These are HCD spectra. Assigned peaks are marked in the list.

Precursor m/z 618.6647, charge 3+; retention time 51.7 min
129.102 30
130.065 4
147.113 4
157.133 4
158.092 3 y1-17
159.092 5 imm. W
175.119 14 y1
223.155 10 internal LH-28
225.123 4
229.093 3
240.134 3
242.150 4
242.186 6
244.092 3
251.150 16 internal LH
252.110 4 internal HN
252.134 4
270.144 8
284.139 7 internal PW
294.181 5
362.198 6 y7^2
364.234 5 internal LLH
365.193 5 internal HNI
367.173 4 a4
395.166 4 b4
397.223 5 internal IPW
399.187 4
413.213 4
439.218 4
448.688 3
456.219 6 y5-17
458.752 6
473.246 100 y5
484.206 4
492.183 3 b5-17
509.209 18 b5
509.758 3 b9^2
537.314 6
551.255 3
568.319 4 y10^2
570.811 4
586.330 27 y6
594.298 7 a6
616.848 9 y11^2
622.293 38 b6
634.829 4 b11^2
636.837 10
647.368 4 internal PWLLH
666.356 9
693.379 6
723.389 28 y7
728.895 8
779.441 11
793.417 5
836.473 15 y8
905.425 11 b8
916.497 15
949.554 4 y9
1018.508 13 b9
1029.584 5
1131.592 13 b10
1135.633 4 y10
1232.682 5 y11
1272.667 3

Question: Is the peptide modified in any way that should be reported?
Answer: Modifications to report: none.

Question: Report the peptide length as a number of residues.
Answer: The peptide is 17 residues long.

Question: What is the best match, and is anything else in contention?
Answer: AGEHNIPWLLHLPGSGR
P(correct): 99%
Runners-up: none in contention

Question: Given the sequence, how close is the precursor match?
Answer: Since the calculated m/z is 618.6638, the error works out to +1.4 ppm.

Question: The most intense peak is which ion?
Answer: m/z 473.246 = y5; the last 5 residues (PGSGR), charge 1+.